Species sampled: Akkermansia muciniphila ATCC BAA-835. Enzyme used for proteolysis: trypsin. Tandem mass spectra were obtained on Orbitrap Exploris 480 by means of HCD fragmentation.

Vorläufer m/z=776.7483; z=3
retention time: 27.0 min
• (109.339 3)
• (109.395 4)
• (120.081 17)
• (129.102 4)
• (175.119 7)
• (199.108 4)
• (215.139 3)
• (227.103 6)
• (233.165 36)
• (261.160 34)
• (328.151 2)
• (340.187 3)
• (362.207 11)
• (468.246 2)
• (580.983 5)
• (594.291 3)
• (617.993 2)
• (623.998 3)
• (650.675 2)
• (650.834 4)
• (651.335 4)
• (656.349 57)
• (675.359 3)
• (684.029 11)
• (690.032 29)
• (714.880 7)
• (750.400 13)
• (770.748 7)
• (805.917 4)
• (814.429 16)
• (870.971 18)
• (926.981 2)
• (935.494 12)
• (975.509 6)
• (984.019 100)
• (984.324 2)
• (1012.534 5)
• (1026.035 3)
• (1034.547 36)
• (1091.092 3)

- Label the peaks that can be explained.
  175.119 = y1, 594.291 = y10++, 650.834 = y11++, 714.880 = y12++, 750.400 = y13++, 814.429 = y14++, 870.971 = y15++, 935.494 = y16++, 984.019 = y17++, 656.349 = y17+++, 1034.547 = y18++, 690.032 = y18+++, 1091.092 = y19++, 261.160 = b2, 362.207 = b3, 805.917 = y14-NH3++, 926.981 = y16-NH3++, 975.509 = y17-NH3++, 1026.035 = y18-NH3++, 233.165 = a2, 770.748 = precursor-H2O+++, 199.108 = internal TP, 215.139 = internal LT, 227.103 = internal PE, 328.151 = internal TPE, 340.187 = internal PEL, 468.246 = internal PELQ, 120.081 = imm F, 651.335 = y11++ iso1

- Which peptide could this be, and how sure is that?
  FLTPELQAKLAQEQEEAARR
How sure: 0.99